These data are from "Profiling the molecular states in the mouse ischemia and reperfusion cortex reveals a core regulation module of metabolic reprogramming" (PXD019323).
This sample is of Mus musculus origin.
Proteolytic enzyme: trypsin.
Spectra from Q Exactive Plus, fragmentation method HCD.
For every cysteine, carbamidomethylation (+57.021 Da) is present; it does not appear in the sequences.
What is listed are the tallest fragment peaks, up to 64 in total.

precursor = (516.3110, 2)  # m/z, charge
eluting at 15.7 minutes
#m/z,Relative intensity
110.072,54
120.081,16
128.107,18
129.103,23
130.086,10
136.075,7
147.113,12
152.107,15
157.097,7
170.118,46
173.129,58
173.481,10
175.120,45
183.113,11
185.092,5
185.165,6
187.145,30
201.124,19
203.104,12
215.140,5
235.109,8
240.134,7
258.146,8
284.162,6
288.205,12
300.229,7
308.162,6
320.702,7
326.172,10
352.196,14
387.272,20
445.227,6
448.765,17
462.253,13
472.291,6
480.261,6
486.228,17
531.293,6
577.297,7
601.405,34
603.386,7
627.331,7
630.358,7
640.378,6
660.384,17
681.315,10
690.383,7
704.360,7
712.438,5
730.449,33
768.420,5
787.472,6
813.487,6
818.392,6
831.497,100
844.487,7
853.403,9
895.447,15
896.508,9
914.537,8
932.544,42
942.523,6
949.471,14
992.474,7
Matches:
1. VTTEK(hib)VLR [0.90]
Mods: hydroxyisobutyrylation on K5; Error: +5.0 ppm; Protein match: Regulator of nonsense transcripts 2 (Upf2, A2AT37); Organism: Mus musculus; Measured neutral mass: 1030.607 Da
Peak annotations:
173.13,a2
175.12,y1
183.11,b2-H2O
185.09,internal TT-H2O
201.12,b2
203.10,internal TT
284.16,b3-H2O
288.21,y2
387.27,y3
601.41,y4
712.44,y5-H2O
730.45,y5
813.49,y6-H2O
831.50,y6
914.54,y7-H2O
932.54,y7